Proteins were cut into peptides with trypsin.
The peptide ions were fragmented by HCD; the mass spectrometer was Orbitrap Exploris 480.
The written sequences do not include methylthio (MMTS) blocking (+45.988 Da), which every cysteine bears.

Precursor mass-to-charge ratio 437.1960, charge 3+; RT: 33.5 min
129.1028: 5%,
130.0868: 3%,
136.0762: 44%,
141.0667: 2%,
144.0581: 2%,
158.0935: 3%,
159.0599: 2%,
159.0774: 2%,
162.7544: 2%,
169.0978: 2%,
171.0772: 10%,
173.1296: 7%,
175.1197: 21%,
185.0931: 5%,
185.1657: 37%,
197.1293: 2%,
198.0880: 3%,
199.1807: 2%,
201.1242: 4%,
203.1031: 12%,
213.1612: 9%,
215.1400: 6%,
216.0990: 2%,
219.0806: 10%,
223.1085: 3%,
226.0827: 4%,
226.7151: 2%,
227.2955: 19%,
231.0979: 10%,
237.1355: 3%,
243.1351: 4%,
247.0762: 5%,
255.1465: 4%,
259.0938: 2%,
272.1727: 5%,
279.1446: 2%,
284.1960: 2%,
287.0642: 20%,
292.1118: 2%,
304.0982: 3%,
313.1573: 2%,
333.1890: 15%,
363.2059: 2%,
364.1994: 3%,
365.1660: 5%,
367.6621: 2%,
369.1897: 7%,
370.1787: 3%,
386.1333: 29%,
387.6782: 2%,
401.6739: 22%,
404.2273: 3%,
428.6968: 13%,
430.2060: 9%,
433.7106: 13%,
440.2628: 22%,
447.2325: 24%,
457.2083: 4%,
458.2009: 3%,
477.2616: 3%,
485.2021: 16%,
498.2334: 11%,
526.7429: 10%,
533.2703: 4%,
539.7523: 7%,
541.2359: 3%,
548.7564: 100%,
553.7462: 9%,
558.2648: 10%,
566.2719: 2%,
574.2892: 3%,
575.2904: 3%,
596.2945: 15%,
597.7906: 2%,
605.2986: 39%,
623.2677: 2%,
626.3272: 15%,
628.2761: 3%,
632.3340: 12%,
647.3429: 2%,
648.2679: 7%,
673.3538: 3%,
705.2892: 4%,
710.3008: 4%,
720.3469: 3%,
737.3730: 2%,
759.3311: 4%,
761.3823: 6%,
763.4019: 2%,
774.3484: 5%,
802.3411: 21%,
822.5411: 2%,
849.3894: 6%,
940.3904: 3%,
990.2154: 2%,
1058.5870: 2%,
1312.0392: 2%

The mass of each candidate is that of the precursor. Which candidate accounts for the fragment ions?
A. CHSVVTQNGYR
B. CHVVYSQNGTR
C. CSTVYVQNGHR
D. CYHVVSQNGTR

Option B. Matching the b and y ions to the spectrum gives 3 for A, 8 for B, 1 for C and 6 for D.

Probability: 99%
Fragment ions:
136.0762 → Y immonium
386.1333 → b3
447.2325 → y4
175.1197 → y1
287.0642 → b2
485.2021 → b4
333.1890 → y3
558.2648 → y5-17
430.2060 → y4-17
648.2679 → b5
457.2083 → a4
575.2904 → y5
158.0935 → y1-17
279.1446 → y5-18^2